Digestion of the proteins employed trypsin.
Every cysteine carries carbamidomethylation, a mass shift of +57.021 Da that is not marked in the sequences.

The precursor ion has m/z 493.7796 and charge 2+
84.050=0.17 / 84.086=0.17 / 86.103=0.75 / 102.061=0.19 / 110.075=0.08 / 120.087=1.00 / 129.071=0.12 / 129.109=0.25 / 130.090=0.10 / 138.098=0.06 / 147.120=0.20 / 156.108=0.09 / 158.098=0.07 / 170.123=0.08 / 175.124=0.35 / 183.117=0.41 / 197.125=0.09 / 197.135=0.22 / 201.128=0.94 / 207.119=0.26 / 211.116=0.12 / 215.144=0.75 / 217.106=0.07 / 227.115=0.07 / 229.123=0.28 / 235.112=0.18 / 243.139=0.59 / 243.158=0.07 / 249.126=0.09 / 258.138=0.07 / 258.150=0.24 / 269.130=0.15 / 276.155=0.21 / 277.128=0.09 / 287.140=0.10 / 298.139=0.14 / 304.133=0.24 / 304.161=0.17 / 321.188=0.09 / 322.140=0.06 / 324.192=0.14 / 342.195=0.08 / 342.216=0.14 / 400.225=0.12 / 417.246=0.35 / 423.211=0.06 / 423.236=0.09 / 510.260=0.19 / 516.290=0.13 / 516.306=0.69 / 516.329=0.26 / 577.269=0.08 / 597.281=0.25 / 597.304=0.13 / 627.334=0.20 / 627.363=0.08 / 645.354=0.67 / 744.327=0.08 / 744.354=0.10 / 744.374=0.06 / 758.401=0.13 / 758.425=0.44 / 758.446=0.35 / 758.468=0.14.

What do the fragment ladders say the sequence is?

At charge 2+, a precursor m/z of 493.7796 gives a neutral mass of 985.545 Da.

Start at 19.018 (water plus a proton) and follow the y series from the C-terminus:
y1 175.124: +156.106 = R
y2 304.161: +129.037 = E
y3 417.246: +113.085 = L/I
y4 516.306: +99.060 = V
y5 645.354: +129.048 = E
y6 758.446: +113.092 = L/I
Intact peptide (MH+) less the final y ion: 228.11 = perhaps D + L/I, or E + V, or M + P (order unknown)

b-ion series, N-terminus onward, starting at 1.007 (a proton):
b2 229.123: +228.116 = perhaps D + L/I, or E + V (order unknown)
b3 342.195: +113.072 = L/I

Together the steps give <228.116>LEVLER, with each open stretch written as its mass. L = Leu or Ile.

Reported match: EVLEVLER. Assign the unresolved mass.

- EV: calculated 228.111, observed 228.116
Calculated mass 985.544 Da; observed 985.545 Da.

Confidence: 99%
Identified fragments: y(1)-NH3 at 158.098; y(1) at 175.124; a(2) at 201.128; b(2)-H2O at 211.116; b(2) at 229.123; y(2)-NH3 at 287.140; y(2) at 304.161; b(3)-H2O at 324.192; b(3) at 342.195; y(3)-NH3 at 400.225; y(3) at 417.246; y(4) at 516.306; y(5)-H2O at 627.334; y(5) at 645.354; y(6) at 758.446